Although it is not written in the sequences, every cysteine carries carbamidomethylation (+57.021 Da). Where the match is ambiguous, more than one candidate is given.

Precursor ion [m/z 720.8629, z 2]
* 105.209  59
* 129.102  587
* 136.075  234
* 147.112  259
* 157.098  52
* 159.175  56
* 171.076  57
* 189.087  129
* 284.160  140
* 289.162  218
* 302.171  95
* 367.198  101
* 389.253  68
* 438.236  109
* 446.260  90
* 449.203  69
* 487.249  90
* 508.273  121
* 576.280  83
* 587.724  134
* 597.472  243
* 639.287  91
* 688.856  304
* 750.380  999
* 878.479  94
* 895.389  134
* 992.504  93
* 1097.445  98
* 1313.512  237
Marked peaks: 147.112 y1 +K, 367.198 y3 +GY, 438.236 y4 +A, 750.380 y8, 878.479 y9 +K, 992.504 y10 +N, 189.087 b2 +TS, 302.171 b3 +L, 449.203 b4 +M[+15.9949], 129.102 y1-H2O, 171.076 b2-H2O, 284.160 b3-H2O, 639.287 b13-NH3²⁺, 136.075 imm Y
Candidate sequences:
  TSLM[+15.9949]NKPGSAAGYK	confident
Modified residues: oxidation on M4
Formula: C61H101N17O21S
Calculated mass: 1439.7079 Da
Mass error: +2.3 ppm
Intensity explained: 61%
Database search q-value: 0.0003
Taxon: Mytilus edulis
Order taken from the database: T1-S2, P7-A10, G12-Y13

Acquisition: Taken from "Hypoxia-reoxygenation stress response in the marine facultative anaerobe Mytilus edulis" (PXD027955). Taxonomy: Mytilus edulis. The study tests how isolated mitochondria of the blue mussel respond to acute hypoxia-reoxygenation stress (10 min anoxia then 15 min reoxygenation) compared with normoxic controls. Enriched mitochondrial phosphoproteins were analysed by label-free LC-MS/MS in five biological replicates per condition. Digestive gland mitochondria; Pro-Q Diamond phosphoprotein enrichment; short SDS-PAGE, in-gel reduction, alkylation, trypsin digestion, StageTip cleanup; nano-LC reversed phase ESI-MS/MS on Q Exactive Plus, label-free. Conditions of this sample: material: digestive gland mitochondria; extract: phosphoprotein enrichment; treatment: normoxic control. Protease for the digest: trypsin.